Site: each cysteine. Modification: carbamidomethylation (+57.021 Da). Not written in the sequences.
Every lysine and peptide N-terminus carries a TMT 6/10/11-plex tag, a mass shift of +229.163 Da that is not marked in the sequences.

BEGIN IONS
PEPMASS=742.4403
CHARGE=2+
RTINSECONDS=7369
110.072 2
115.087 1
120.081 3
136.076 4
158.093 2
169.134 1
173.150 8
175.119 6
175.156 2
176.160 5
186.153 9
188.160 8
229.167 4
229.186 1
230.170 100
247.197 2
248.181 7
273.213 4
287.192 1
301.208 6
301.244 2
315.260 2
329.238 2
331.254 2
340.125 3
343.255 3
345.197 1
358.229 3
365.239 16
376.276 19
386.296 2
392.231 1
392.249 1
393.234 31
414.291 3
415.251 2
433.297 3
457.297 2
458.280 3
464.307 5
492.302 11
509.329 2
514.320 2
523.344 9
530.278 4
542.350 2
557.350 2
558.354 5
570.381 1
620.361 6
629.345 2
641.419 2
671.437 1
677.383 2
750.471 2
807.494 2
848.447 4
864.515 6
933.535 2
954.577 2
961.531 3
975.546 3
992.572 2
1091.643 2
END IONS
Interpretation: YVQGGGGIFK [99%]
Elemental formula: C64[13C]8H112N14[15N]2O17; Matched intensity: 64%; Cleavages seen: 8 of 9; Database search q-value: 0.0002; Neutral mass: 1482.866 Da; Order not fixed by the main ion series: none
Fragment ions: 230.17 = whole tag, 393.23 = b1, 376.28 = y1, 365.24 = a1, 492.30 = b2, 523.34 = y2, 620.36 = b3, 864.52 = y7, 464.31 = a2, 848.45 = b7, 136.08 = Y immonium, 975.55 = y8-NH3, 120.08 = F immonium, 961.53 = b8, 807.49 = y6, 933.54 = a8, 1091.64 = y9, 750.47 = y5, 992.57 = y8, 677.38 = b4
Probable co-eluting peptide: AGGDVPSIIVGGGR (2+), giving 175.12 = y1, 358.23 = b2, 415.25 = b3, 530.28 = b4, 629.35 = b5, 954.58 = y10

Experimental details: Origin (species): Emiliania huxleyi. Digestion of the proteins employed trypsin. Acquisition: HCD on Q Exactive HF.